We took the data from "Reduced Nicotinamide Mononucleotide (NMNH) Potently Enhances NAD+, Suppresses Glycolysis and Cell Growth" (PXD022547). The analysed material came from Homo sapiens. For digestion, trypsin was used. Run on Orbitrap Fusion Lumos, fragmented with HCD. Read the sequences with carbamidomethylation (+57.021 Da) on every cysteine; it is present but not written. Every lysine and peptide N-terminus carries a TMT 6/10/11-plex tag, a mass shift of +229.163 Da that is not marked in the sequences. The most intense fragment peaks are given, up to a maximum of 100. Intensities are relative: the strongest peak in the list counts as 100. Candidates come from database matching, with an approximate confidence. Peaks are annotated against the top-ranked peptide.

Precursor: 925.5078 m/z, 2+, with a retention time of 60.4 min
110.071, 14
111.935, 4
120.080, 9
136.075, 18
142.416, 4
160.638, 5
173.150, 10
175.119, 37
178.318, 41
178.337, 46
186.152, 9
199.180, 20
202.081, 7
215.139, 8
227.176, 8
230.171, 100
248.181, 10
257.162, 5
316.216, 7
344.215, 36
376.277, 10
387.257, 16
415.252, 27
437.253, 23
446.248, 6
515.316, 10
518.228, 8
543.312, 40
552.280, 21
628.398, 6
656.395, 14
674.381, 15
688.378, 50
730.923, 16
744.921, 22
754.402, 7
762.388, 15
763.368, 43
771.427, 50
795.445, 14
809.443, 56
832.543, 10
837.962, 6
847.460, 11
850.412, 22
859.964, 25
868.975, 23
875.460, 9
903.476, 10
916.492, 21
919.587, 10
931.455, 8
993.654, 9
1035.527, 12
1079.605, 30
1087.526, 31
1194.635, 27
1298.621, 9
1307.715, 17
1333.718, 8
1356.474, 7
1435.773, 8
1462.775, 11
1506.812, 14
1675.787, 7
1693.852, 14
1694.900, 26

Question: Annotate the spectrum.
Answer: 215.14 y2-18, 230.17 intact tag, 316.22 a1, 344.22 b1, 387.26 a2, 415.25 b2, 515.32 a3, 543.31 b3, 628.40 a4, 656.40 b4, 688.38 b8^2+, 744.92 b9^2+, 754.40 b5-17, 771.43 b5, 809.44 b10^2+, 832.54 y5, 859.96 b11^2+, 931.46 b6, 1079.61 y7, 1194.64 y8, 1307.72 y9, 1435.77 y10, 1506.81 y11

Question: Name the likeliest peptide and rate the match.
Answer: NAQLDCSKLETL [high, 99%]

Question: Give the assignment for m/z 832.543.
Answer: The peak at m/z 832.543 is the ion y5, which here means the last 5 residues (KLETL), charge 1+.

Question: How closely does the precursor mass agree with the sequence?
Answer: Against the calculated m/z of 925.5083, the error is -0.6 ppm.